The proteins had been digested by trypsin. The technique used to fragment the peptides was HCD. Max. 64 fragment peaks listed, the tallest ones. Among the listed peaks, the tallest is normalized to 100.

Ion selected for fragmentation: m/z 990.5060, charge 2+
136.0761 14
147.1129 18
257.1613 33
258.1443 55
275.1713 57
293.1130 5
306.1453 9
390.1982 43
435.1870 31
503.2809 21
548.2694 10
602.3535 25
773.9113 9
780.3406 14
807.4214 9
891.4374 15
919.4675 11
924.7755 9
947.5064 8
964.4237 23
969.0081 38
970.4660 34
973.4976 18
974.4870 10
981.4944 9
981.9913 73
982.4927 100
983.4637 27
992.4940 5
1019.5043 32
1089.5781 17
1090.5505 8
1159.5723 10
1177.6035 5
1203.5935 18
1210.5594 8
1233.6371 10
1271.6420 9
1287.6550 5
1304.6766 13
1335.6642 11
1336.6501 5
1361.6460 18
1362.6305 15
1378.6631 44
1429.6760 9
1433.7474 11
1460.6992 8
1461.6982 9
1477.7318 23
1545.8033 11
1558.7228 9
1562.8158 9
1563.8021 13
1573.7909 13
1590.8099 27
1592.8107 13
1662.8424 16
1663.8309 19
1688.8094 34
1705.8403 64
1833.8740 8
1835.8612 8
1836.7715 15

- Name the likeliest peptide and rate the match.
  [Carbamyl]-VYELQASRVSSDVIDQK (99%)

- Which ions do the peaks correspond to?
  147.1129: y(1)+, 275.1713: y(2)+, 390.1982: y(3)+, 503.2809: y(4)+, 602.3535: y(5)+, 891.4374: y(8)+, 1233.6371: y(11)+, 1304.6766: y(12)+, 1545.8033: y(14)+, 919.4675: y(16)++, 306.1453: b(2)+, 435.1870: b(3)+, 548.2694: b(4)+, 1089.5781: b(9)+, 1378.6631: b(12)+, 1477.7318: b(13)+, 1590.8099: b(14)+, 1705.8403: b(15)+, 1833.8740: b(16)+, 257.1613: y(2)-H2O+, 258.1443: y(2)-NH3+, 973.4976: y(9)-NH3+, 1287.6550: y(12)-NH3+, 1159.5723: b(10)-NH3+, 1361.6460: b(12)-NH3+, 1460.6992: b(13)-NH3+, 1573.7909: b(14)-NH3+, 1688.8094: b(15)-NH3+, 1562.8158: a(14)+, 981.4944: p-H2O++, 981.9913: p-NH3++, 293.1130: int(YE), 136.0761: Y immonium, 982.4927: p-NH3++ iso1, 1461.6982: b(13)-NH3+ iso1

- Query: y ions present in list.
  y1, y2, y3, y4, y5, y8, y11, y12, y14 and y16.

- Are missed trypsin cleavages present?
  1 missed, following R8.

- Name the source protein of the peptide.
  Eukaryotic translation initiation factor 3 subunit L (EIF3L, Q9Y262), residues 71 to 87.